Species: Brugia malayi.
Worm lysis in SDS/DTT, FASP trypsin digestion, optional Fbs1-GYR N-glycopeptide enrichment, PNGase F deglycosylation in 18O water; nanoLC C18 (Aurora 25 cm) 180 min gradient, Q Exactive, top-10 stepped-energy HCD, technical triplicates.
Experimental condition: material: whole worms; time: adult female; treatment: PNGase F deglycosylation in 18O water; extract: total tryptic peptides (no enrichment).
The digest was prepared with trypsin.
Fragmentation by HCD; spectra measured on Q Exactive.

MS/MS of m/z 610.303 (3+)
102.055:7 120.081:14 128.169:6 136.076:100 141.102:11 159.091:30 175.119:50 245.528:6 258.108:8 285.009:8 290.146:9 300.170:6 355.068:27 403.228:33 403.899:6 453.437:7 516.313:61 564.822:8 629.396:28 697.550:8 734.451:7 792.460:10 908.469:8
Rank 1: IWFGM[Oxidation]EQEYLLLDR (prob. 99%)
Formula: C85H125N19O24S
Monoisotopic mass: 1827.8866 Da
Explained intensity: 78%
Cleavages seen: 7 of 13
Residues the ladder does not order: I1-W2, F3-E8
Fragment matches: 175.119: y1, 290.146: y2, 403.228: y3, 516.313: y4, 629.396: y5, 792.460: y6, 300.170: b2, 258.108: int EQ, 102.055: E immonium, 120.081: F immonium, 136.076: Y immonium, 159.091: W immonium